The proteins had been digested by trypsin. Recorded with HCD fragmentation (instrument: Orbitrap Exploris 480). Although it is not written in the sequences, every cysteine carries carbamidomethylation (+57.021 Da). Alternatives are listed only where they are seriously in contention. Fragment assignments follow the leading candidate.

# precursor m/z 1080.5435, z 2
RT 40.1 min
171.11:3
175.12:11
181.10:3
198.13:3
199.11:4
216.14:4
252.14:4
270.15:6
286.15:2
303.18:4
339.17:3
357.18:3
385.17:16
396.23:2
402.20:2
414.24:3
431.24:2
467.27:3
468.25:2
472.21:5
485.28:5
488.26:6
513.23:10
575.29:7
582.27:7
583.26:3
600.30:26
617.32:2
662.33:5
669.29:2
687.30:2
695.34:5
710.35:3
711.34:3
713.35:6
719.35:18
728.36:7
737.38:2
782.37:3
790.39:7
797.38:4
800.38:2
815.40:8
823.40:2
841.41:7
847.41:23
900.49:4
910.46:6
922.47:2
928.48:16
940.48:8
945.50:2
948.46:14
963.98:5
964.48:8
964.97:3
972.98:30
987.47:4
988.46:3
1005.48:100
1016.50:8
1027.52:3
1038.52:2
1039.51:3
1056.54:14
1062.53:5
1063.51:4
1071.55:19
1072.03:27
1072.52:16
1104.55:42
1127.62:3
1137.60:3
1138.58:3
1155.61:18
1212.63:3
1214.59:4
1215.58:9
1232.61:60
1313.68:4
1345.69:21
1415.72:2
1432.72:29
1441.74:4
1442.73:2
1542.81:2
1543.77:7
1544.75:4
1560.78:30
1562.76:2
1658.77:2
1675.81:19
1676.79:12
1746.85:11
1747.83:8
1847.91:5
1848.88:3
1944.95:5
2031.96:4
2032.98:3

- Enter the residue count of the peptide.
  Length: 22 residues.

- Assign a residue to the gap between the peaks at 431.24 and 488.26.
  gap=57.02; residue=glycine (G); residue mass=57.02

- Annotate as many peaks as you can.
  y1 at 175.12, b2-H2O at 198.13, b2-NH3 at 199.11, b2 at 216.14, PTA-H2O internal at 252.14, PTA internal at 270.15, y2 at 303.18, SPTA internal at 357.18, PTAD internal at 385.17, b4-H2O at 396.23, b4 at 414.24, y3 at 431.24, b5-H2O at 467.27, b5-NH3 at 468.25, b5 at 485.28, y4 at 488.26, PTADQ internal at 513.23, y5 at 575.29, b6 at 600.30, y6 at 662.33, b7-H2O at 710.35, b7-NH3 at 711.34, y7 at 719.35, b7 at 728.36, y8 at 790.39, b8-H2O at 797.38, b8 at 815.40, y9 at 847.41, a9 at 900.49, b9-H2O at 910.46, b9 at 928.48, y10 at 948.46, y20-H2O^2 at 963.98, y20-H2O^2 isotope at 964.48, y20^2 at 972.98, y11-H2O at 987.47, y11-NH3 at 988.46, y11 at 1005.48, y21^2 at 1016.50, b10-H2O at 1038.52, b10-NH3 at 1039.51, b10 at 1056.54, prec-H2O^2 at 1071.55, prec-NH3^2 at 1072.03, y12 at 1104.55, a11 at 1127.62, b11-H2O at 1137.60, b11-NH3 at 1138.58, b11 at 1155.61, b12 at 1212.63, y13-H2O at 1214.59, y13-NH3 at 1215.58, y13 at 1232.61, b13 at 1313.68, y14 at 1345.69, y15 at 1432.72, b15 at 1441.74, y16-NH3 at 1543.77, y16 at 1560.78, y17 at 1675.81, y18 at 1746.85, y19 at 1847.91, y20 at 1944.95

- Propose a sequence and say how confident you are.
  1. KSPTADQSIQVGTGAGSSGQQR 99%

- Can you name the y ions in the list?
  y1, y2, y3, y4, y5, y6, y7, y8, y9, y10, y11, y12, y13, y14, y15, y16, y17, y18, y19, y20 and y21.

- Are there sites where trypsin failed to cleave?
  1, after K1.

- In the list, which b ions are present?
  b2, b4, b5, b6, b7, b8, b9, b10, b11, b12, b13 and b15.